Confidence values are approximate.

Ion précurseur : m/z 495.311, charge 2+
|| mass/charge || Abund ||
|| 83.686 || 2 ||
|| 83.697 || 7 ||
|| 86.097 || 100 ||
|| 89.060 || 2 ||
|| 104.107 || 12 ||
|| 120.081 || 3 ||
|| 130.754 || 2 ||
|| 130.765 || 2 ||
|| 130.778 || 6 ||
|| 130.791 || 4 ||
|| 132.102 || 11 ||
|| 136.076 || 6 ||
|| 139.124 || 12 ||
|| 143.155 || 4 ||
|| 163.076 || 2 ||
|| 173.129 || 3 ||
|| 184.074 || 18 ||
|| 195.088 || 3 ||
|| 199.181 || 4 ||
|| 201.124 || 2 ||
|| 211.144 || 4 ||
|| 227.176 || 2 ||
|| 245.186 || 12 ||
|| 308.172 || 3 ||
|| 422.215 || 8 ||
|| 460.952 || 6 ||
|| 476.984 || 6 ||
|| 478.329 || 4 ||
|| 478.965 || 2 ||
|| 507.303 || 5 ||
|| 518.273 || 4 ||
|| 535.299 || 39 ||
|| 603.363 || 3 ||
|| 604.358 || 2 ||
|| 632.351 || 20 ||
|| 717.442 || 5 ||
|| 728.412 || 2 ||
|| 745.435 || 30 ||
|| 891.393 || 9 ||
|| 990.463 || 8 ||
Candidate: GHLNIPLIL [confident]
Bond coverage: 7 of 8 | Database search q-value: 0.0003 | Protein: Sal-like protein 2 (SALL2, Q9Y467) | Location: 175-183 | Precursor neutral mass: 988.607 Da
Interpreted peaks: 132.102 = y1 | 245.186 = y2 | 195.088 = b2 | 308.172 = b3 | 422.215 = b4 | 535.299 = b5 | 632.351 = b6 | 745.435 = b7 | 227.176 = y2-H2O | 518.273 = b5-NH3 | 728.412 = b7-NH3 | 507.303 = a5 | 604.358 = a6 | 717.442 = a7 | 211.144 = IP internal | 86.097 = immonium L/I

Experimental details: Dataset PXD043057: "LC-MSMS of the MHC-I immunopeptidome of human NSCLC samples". Species sampled: Homo sapiens. The sample: material: lung tumor tissue; clinical group: non-small cell lung carcinoma; extract: MHC class I immunoprecipitation (W6/32), eluted peptides. Undigested sample; no protease applied. These spectra were measured on orbitrap.